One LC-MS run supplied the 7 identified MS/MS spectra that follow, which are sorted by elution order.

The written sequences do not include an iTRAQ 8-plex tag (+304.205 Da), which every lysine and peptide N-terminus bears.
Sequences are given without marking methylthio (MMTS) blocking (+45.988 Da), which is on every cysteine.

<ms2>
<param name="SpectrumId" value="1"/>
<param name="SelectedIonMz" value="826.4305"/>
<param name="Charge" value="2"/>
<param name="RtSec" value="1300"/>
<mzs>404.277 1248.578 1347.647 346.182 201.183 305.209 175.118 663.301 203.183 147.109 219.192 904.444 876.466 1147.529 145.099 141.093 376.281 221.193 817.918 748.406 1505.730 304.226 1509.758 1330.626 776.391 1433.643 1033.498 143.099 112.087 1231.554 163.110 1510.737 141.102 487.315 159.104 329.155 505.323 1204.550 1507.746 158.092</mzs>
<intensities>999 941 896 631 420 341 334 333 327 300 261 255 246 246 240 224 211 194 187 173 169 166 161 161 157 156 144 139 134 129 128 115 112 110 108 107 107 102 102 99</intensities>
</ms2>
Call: VTNEQISTEGNR
ID confidence: 99%
Explained intensity: 57%
Observed mass: 1650.846 Da
Fragment matches: 112.09 is R-17 immonium | 158.09 is y1-17 | 175.12 is y1 | 305.21 is cleaved tag | 329.16 is y3-17 | 346.18 is y3 | 376.28 is a1 | 404.28 is b1 | 487.32 is b2-18 | 505.32 is b2 | 663.30 is y6 | 748.41 is b4 | 776.39 is y7 | 817.92 is precursor-17^2+ | 876.47 is b5 | 904.44 is y8 | 1033.50 is y9 | 1147.53 is y10 | 1231.55 is y11-17 | 1248.58 is y11

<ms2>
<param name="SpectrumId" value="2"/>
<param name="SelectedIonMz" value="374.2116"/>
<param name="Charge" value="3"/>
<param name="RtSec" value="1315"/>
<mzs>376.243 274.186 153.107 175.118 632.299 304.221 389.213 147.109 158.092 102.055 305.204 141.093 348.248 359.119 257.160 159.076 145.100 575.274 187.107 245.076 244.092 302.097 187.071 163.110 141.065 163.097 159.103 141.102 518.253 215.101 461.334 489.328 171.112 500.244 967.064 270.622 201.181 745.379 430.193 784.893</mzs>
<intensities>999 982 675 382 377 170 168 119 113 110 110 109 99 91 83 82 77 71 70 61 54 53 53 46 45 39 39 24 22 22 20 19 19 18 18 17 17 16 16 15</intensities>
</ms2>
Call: ALGGEDVR
ID confidence: 99%
Explained intensity: 72%
Taxon: Bos taurus
Observed mass: 1119.613 Da
Fragment matches: 102.06 is E immonium | 158.09 is y1-17 | 159.08 is internal-GE-28 | 171.11 is internal-LG | 175.12 is y1 | 187.07 is internal-GE | 187.11 is internal-DV-28 | 215.10 is internal-DV | 244.09 is internal-GGE | 245.08 is internal-ED | 257.16 is y2-17 | 274.19 is y2 | 302.10 is internal-GED | 348.25 is a1 | 359.12 is internal-GGED | 376.24 is b1 | 389.21 is y3 | 461.33 is a2 | 489.33 is b2 | 500.24 is y4-18 | 518.25 is y4 | 575.27 is y5 | 632.30 is y6 | 745.38 is y7

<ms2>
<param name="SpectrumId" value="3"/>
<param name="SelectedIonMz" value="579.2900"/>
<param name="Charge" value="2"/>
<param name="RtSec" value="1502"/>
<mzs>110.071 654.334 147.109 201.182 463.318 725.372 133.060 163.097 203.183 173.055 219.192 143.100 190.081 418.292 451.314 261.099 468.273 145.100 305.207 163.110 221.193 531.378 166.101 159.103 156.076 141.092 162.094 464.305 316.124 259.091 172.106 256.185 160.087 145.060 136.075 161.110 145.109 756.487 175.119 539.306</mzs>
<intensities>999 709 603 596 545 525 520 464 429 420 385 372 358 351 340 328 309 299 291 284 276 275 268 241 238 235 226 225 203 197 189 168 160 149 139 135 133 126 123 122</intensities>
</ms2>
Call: YADAVGSGN
ID confidence: 99%
Explained intensity: 26%
Observed mass: 1156.565 Da
Fragment matches: 133.06 is y1 | 136.08 is Y immonium | 173.06 is y2-17 | 190.08 is y2 | 316.12 is y4-18 | 468.27 is b1 | 539.31 is b2 | 654.33 is b3 | 725.37 is b4

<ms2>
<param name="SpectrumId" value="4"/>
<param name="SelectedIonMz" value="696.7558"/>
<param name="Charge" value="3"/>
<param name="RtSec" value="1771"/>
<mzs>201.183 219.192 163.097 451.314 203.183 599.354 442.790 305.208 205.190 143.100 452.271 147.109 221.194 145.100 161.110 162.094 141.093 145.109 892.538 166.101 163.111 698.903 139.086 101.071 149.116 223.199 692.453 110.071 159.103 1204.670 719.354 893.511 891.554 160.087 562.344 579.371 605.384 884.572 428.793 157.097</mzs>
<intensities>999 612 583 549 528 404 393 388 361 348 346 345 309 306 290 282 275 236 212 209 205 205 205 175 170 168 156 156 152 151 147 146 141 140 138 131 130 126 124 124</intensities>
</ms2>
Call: FKPTDAQLQK
ID confidence: 99%
Explained intensity: 30%
Observed mass: 2087.246 Da
Fragment matches: 101.07 is Q immonium | 305.21 is cleaved tag | 442.79 is b2^2+ | 451.31 is y1 | 452.27 is b1 | 562.34 is y2-17 | 579.37 is y2 | 599.35 is b5^2+ | 692.45 is y3 | 698.90 is b7^2+ | 884.57 is b2 | 891.55 is y5 | 1204.67 is y8

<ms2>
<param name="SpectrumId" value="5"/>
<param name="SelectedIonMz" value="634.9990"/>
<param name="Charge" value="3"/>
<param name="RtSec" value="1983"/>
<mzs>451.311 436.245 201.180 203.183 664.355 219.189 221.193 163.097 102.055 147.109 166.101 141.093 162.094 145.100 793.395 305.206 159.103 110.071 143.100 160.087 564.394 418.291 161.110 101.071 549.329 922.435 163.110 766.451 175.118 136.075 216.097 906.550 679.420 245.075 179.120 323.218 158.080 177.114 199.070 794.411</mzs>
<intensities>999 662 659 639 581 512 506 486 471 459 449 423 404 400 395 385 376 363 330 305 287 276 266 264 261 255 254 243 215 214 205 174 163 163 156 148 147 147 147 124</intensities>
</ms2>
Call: MLDEESQSDLK
ID confidence: 99%
Explained intensity: 36%
Observed mass: 1901.975 Da
Fragment matches: 101.07 is Q immonium | 102.06 is E immonium | 305.21 is cleaved tag | 436.25 is b1 | 451.31 is y1 | 549.33 is b2 | 564.39 is y2 | 664.36 is b3 | 679.42 is y3 | 766.45 is y4 | 793.40 is b4 | 922.44 is b5

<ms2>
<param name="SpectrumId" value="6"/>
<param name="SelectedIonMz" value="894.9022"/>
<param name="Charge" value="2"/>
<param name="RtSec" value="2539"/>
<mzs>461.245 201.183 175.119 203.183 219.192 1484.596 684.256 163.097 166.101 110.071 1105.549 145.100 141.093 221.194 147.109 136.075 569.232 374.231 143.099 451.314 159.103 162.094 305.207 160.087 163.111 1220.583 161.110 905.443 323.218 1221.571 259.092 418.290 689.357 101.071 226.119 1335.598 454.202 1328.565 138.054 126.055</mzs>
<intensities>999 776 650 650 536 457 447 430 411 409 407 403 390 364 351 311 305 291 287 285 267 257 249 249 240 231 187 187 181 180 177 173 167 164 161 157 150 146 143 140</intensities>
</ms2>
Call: CDDLSSELDASQR
ID confidence: 99%
Explained intensity: 31%
Observed mass: 1787.790 Da
Fragment matches: 101.07 is Q immonium | 175.12 is y1 | 454.20 is b1 | 461.25 is y4 | 569.23 is b2 | 684.26 is b3 | 689.36 is y6 | 905.44 is y8 | 1105.55 is y10 | 1220.58 is y11 | 1328.57 is b9 | 1335.60 is y12

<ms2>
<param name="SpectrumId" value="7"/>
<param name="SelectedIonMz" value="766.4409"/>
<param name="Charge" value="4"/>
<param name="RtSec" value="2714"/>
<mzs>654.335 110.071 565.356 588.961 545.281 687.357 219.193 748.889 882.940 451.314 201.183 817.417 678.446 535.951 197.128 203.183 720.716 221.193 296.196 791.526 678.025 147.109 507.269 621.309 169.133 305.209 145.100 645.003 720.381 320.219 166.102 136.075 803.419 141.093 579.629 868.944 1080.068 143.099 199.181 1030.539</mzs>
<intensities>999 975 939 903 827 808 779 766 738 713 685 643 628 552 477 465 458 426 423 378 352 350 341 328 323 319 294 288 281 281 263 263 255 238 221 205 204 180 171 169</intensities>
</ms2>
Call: SDAEEKNNHMPVVVILLNK
ID confidence: 99%
Explained intensity: 67%
Observed mass: 3061.734 Da
Fragment matches: 110.07 is H immonium | 169.13 is internal-PV-28 | 197.13 is internal-PV | 296.20 is internal-PVV | 305.21 is cleaved tag | 451.31 is y1 | 507.27 is b2 | 545.28 is b9^3+ | 565.36 is y2 | 588.96 is b10^3+ | 621.31 is b11^3+ | 654.34 is b12^3+ | 678.45 is y3 | 687.36 is b13^3+ | 720.38 is b14^3+ | 720.72 is b14^3+ 13C | 748.89 is b8^2+ | 791.53 is y4 | 817.42 is b9^2+ | 882.94 is b10^2+ | 1030.54 is b13^2+ | 1080.07 is b14^2+

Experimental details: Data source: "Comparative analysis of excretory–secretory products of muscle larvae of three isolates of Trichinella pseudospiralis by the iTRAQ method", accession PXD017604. Biological source: Trichinella pseudospiralis. The digest was prepared with trypsin. Data acquired on Q Exactive.